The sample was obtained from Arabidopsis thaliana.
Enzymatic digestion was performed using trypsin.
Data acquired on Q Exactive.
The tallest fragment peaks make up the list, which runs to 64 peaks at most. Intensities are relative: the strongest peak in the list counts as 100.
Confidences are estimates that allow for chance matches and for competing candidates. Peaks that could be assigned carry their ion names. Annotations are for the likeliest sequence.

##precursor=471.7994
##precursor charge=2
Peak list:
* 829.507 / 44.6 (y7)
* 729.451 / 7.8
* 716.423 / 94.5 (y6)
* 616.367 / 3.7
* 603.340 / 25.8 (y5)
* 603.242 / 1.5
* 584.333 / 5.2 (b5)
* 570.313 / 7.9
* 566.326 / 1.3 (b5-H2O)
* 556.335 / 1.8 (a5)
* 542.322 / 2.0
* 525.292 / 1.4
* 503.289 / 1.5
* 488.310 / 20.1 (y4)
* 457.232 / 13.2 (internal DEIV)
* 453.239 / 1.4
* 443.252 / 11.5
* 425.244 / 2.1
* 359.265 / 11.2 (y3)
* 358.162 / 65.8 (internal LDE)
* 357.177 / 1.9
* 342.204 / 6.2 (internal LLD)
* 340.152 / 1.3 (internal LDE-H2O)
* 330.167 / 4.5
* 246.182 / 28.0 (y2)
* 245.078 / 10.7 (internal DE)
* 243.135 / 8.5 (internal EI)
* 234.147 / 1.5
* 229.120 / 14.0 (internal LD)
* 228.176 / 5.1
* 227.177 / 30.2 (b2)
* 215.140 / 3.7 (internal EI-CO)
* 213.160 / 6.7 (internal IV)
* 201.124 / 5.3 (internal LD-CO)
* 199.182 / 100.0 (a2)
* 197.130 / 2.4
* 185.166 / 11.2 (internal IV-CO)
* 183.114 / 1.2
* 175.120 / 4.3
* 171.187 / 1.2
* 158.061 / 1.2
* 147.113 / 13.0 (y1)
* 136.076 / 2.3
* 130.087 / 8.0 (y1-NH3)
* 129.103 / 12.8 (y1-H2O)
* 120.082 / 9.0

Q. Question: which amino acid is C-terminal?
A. Lysine, i.e. K.

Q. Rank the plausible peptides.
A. ILLDEIVK, 99%

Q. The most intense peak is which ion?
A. At m/z 199.182 the ion is a2, which denotes the first 2 residues (IL), charge 1+, minus CO.

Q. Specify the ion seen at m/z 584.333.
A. The peak at m/z 584.333 comes from b5, that is, the first 5 residues (ILLDE), charge 1+.

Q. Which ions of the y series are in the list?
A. y1, y2, y3, y4, y5, y6 and y7.

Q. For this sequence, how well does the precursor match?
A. m/z calculated: 471.7971. Resulting error: +4.8 ppm.